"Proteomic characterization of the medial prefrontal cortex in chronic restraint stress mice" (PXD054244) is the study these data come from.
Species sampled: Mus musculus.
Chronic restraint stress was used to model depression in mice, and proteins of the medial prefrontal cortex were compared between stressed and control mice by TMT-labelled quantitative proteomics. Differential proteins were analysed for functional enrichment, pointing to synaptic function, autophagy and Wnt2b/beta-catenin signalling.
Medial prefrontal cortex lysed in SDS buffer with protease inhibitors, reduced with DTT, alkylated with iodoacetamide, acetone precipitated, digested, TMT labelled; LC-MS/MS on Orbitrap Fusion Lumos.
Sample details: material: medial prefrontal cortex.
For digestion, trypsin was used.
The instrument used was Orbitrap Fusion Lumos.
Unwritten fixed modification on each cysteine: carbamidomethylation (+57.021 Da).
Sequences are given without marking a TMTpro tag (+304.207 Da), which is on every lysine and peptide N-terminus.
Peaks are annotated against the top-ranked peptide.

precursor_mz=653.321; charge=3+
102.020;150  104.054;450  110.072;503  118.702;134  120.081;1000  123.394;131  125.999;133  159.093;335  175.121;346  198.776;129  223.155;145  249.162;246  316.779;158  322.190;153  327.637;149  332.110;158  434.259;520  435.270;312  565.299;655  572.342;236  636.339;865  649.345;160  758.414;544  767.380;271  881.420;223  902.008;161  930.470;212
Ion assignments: 175.121 y1; 322.190 y2; 435.270 y3; 572.342 y4; 758.414 y5; 930.470 y7; 434.259 b1; 565.299 b2; 636.339 b3; 767.380 b4; 881.420 b5; 104.054 imm M; 110.072 imm H; 120.081 imm F; 159.093 imm W
Rank 1: EMAMNFGDWHLFR
ID confidence: 99%
Could also be: none
Elemental formula: C83[13C]7H129N21[15N]2O22S2 | Observed mass: 1956.941 Da | Stretches of unproven order: G7-D8